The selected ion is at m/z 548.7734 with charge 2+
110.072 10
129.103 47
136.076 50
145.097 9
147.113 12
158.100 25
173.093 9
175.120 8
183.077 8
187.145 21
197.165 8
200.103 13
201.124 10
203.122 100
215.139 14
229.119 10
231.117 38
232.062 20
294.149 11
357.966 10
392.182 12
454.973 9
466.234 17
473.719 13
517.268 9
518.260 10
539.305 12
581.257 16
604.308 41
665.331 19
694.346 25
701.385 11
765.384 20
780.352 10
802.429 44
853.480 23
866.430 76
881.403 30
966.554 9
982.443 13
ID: MVTALDTAM(ox)K
Assignment confidence: 99%
Mods: oxidation on M9
Formula: C45H81N11O16S2
Error: +1.7 ppm
Intensity explained: 49%
Backbone bonds with an ion: 7 of 9
Protein: Bridging integrator 3 (BIN3, Q9NQY0)
Residues: 81-90
Protein's organism: Homo sapiens
Marked peaks: 129.103 y1-18, 147.113 y1, 203.122 a2, 231.117 b2, 294.149 y2, 466.234 y4, 581.257 y5, 694.346 y6, 701.385 y7-64, 765.384 y7, 802.429 y8-64, 866.430 y8

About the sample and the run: Sample origin: Homo sapiens. For these spectra the fragmentation method was HCD.